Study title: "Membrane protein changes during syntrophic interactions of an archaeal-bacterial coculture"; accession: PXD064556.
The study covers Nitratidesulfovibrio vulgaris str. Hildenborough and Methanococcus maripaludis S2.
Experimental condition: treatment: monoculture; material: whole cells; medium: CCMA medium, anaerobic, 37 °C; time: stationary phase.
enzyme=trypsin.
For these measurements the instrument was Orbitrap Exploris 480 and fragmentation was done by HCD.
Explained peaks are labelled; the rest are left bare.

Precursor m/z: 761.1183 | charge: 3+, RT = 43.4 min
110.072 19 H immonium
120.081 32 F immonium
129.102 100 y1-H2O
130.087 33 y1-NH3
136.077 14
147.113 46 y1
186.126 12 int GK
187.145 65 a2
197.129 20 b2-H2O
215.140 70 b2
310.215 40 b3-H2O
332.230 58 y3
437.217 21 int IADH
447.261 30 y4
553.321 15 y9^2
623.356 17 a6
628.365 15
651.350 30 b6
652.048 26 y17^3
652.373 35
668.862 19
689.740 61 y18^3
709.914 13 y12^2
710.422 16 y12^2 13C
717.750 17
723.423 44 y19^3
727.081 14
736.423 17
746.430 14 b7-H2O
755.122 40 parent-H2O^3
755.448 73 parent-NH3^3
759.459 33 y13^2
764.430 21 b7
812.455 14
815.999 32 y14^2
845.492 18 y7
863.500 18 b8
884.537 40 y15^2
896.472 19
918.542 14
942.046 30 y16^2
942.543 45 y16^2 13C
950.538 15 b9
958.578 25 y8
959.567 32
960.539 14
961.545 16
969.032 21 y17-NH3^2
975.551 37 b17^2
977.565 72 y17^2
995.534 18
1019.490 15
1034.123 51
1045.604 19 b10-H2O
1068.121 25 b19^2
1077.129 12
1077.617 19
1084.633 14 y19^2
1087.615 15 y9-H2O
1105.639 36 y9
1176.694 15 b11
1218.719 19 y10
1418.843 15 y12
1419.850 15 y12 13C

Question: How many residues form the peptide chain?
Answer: Residue count: 20.

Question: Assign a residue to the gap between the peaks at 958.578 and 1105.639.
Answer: Gap 147.061: phenylalanine (F), residue mass 147.068.

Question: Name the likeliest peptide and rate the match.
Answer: LTIADHLVSLLFIERLN(+0.98)GKK
Posterior probability: 0.98